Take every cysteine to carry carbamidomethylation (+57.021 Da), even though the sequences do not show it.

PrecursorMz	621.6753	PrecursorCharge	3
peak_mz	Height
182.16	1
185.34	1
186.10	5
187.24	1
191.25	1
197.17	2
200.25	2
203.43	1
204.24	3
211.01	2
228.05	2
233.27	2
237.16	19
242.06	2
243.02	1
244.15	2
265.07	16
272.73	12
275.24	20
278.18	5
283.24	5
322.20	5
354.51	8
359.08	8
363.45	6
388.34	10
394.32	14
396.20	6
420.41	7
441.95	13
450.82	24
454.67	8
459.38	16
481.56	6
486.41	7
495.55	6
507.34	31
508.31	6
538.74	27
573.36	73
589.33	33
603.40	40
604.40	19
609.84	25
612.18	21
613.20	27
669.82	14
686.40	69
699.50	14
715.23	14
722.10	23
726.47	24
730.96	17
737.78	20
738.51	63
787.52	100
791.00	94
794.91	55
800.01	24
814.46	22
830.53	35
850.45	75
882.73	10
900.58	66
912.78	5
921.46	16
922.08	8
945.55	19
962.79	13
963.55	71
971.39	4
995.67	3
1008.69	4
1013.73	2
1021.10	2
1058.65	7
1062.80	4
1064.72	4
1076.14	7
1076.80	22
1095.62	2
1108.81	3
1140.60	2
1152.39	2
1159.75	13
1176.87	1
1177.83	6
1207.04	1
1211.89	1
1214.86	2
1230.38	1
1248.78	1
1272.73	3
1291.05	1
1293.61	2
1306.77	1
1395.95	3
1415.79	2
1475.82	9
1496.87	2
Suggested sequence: TYELDDLILTLNALAGK (confident)
Share of listed intensity explained: 66%
Cleavages seen: 10 of 16
Protein: Argininosuccinate synthase (argG, A6QFH2)
Species: Staphylococcus aureus
Observed mass: 1862.004 Da
Fragment annotation: 204.24 y2, 275.24 y3, 388.34 y4, 459.38 y5, 573.36 y6, 686.40 y7, 787.52 y8, 900.58 y9, 450.82 y9++, 1013.73 y10, 800.01 y15++, 265.07 b2, 850.45 b7, 963.55 b8, 538.74 b9++, 589.33 b10++, 1475.82 b13, 738.51 b13++, 794.91 b14++, 830.53 b15++, 441.95 y9-H2O++, 995.67 y10-H2O, 1108.81 y11-H2O, 726.47 y14-H2O++, 791.00 y15-H2O++, 945.55 b8-H2O, 1058.65 b9-H2O, 1272.73 b11-H2O, 237.16 a2, 394.32 b3 or y8++, 507.34 b4 or y10++

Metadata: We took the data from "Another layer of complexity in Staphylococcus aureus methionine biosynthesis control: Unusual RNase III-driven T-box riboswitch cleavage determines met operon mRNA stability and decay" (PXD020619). The sample was obtained from Staphylococcus aureus subsp. aureus str. Newman. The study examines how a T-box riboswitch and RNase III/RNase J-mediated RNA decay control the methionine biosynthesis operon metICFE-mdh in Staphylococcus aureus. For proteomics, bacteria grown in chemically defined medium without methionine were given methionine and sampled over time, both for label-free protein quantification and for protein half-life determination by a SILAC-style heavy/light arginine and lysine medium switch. Proteolysis: trypsin. The fragment scans are low resolution (about ±0.5 m/z).